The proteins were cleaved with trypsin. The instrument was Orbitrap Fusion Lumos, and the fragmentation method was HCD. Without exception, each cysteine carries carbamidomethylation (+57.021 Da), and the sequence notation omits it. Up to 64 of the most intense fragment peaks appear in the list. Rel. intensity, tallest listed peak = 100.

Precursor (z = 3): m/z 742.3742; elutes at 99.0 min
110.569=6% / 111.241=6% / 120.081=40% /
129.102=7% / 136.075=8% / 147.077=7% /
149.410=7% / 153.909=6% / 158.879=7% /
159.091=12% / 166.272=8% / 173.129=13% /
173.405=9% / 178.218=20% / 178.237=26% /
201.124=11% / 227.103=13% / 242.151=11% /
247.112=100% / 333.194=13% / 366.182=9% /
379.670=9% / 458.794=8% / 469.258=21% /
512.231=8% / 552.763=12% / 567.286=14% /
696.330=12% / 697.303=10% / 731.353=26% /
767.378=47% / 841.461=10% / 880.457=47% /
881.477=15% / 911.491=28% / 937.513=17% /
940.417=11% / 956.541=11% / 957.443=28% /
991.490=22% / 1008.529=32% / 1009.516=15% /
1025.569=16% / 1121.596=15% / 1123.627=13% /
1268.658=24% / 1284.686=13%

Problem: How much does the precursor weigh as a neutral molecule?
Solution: The m/z less the proton mass (1.00728), all multiplied by 3, is 2224.101 Da.

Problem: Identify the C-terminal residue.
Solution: K = lysine.

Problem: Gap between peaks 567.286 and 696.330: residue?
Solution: The separation is 129.044, consistent with glutamate (E) at residue mass 129.043.

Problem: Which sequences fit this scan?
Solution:
1) QFINNNPEFLQLAESFWK - 99%

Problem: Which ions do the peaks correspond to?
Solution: y2 (333.194); y4 (567.286); y5 (696.330); y6 (767.378); y7 (880.457); y8 (1008.529); y9 (1121.596); y10 (1268.658); b6 (731.353); b8 (957.443); y1-H2O (129.102); y8-NH3 (991.490); b8-NH3 (940.417); PE internal (227.103); LQ internal (242.151); immonium F (120.081); immonium W (159.091)

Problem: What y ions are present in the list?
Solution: y2, y4, y5, y6, y7, y8, y9 and y10.

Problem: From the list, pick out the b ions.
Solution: b6 and b8.

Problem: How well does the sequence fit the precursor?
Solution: The computed m/z is 742.3724; the error is therefore +2.5 ppm.